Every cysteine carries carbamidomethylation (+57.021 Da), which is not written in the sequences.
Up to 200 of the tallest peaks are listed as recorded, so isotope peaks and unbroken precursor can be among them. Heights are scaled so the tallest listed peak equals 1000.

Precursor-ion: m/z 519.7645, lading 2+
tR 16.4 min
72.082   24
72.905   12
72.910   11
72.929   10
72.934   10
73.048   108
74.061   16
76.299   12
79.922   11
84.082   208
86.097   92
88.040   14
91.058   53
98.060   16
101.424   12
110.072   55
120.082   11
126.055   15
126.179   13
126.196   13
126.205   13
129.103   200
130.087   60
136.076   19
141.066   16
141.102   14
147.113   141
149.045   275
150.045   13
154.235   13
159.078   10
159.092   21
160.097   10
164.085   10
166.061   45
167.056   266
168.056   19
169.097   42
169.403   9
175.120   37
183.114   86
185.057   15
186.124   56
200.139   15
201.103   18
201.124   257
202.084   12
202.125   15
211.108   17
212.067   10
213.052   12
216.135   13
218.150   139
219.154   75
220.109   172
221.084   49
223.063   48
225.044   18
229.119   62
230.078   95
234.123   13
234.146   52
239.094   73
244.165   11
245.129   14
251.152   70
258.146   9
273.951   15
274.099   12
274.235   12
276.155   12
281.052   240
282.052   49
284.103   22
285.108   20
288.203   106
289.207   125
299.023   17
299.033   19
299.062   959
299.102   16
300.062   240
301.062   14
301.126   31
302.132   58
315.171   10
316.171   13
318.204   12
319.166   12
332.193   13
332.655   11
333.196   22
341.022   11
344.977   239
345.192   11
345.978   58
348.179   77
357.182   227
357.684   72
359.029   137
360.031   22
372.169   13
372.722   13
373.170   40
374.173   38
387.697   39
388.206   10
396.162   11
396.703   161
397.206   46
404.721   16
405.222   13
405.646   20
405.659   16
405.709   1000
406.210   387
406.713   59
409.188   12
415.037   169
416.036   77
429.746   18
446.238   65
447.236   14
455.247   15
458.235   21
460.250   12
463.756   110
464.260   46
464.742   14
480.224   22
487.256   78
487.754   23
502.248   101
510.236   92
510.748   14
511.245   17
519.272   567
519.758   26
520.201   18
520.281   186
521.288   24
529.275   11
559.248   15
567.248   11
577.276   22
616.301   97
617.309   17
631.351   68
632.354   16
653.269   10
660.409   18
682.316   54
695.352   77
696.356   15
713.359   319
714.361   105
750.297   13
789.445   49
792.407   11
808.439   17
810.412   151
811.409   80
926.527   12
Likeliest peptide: EVPPSASHSK, probability 0.99
Modifications: none
Chemical formula: C44H71N13O16
Monoisotopic mass: 1037.5142 Da
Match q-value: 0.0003
Measured neutral mass: 1037.514 Da
Assigned peaks: 147.113 is y1, 234.146 is y2, 458.235 is y4, 529.275 is y5, 616.301 is y6, 713.359 is y7, 357.182 is y7^2+, 810.412 is y8, 405.709 is y8^2+, 455.247 is y9^2+, 229.119 is b2, 129.103 is y1-H2O, 130.087 is y1-NH3, 216.135 is y2-H2O, 695.352 is y7-H2O, 348.179 is y7-H2O^2+, 792.407 is y8-H2O, 396.703 is y8-H2O^2+, 446.238 is y9-H2O^2+, 211.108 is b2-H2O, 201.124 is a2, 480.224 is internal PSASH, 577.276 is internal PPSASH, 72.082 is imm V, 84.082 is imm K-NH3, 110.072 is imm H, 202.125 is a2 M+1, 357.684 is y7^2+ M+1, 397.206 is y8-H2O^2+ M+1, 406.210 is y8^2+ M+1, 406.713 is y8^2+ M+2, 617.309 is y6 M+1, 696.356 is y7-H2O M+1, 714.361 is y7 M+1, 811.409 is y8 M+1

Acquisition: Sample source (organism): Drosophila melanogaster. The sample: material: flight muscle. enzyme=trypsin. Acquired on Q Exactive HF with HCD.